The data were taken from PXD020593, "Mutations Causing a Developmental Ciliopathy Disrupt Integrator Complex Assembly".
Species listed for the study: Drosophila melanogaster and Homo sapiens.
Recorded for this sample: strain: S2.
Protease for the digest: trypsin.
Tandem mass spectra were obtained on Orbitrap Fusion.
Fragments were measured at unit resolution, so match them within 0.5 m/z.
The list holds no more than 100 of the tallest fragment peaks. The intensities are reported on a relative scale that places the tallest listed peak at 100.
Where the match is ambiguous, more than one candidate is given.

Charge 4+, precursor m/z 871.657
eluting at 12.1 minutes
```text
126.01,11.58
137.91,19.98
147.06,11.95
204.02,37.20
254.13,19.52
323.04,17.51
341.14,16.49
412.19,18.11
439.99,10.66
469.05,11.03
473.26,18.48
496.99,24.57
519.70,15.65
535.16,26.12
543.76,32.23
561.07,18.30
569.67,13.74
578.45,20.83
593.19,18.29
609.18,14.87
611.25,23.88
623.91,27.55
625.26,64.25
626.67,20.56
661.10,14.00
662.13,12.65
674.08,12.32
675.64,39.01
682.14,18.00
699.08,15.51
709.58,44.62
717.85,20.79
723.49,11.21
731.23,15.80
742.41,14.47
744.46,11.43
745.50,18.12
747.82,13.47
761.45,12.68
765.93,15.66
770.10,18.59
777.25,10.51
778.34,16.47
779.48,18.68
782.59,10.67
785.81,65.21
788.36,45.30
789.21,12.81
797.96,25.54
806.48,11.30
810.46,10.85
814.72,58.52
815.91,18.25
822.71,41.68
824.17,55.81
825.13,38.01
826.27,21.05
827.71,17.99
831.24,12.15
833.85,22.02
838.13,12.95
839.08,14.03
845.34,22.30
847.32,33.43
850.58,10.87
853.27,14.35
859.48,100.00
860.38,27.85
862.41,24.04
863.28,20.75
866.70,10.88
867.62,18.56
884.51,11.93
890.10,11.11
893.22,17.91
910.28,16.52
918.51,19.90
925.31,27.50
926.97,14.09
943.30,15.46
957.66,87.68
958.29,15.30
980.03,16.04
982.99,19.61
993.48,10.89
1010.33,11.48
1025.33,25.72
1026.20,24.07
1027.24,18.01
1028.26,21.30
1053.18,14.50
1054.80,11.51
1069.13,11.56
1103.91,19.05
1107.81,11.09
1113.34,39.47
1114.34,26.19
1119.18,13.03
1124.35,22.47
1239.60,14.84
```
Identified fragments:
m/z 147.06: y1+ +K
m/z 609.18: y6+
m/z 824.17: y8+ +SQ
m/z 925.31: y9+ +T
m/z 1113.34: y11+ +ST
m/z 785.81: y16++
m/z 561.07: b11++
m/z 625.26: b12++ +Q
m/z 709.58: b14++ +PA
m/z 788.36: b16++ +AS
m/z 859.48: b18++ +AA
m/z 957.66: b20++ +PV
m/z 1114.34: y11+ isotope
Interpretation: HM[Oxidation]ASSHSAPAQQPAASAAPVPSSSVSTTSQNSSSSK
Certainty: probable, 90%
Theoretical neutral mass: 3482.5968 Da | Share of listed intensity explained: 27% | Bonds covered: 11 of 35 | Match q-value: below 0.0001 | Taxon: Drosophila melanogaster | Measured neutral mass: 3482.599 Da